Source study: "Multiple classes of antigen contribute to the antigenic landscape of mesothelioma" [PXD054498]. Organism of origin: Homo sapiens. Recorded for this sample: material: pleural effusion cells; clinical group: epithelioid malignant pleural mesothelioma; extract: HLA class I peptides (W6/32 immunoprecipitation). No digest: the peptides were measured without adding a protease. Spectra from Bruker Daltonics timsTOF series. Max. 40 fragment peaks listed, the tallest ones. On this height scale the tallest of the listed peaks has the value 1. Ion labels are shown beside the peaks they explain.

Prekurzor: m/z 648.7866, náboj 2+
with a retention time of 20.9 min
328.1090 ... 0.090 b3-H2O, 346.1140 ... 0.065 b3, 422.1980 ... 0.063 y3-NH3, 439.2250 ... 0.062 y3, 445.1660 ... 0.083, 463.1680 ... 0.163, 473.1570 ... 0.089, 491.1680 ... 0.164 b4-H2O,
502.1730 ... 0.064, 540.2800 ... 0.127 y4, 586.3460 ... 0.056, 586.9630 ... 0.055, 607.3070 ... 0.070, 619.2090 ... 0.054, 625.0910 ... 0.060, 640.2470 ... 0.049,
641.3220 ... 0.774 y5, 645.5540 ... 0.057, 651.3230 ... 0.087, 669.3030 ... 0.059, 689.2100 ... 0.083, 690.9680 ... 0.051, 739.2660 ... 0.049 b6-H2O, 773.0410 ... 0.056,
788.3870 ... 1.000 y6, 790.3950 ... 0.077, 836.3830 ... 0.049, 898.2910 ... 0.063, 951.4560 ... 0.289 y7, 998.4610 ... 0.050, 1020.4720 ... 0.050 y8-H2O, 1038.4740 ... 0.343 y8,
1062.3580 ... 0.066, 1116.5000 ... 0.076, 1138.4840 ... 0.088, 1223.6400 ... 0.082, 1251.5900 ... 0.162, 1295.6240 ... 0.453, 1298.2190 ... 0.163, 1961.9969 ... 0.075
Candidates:
1. EESYFTTRTY | 0.99
PTMs: none
Share of listed intensity explained: 55%
Backbone bonds with an ion: 6 of 9
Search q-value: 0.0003
Protein match: Emerin (EMD, P50402)
Location: 96-105
Precursor neutral mass: 1295.559 Da
Order not shown by the fragments: R8-Y10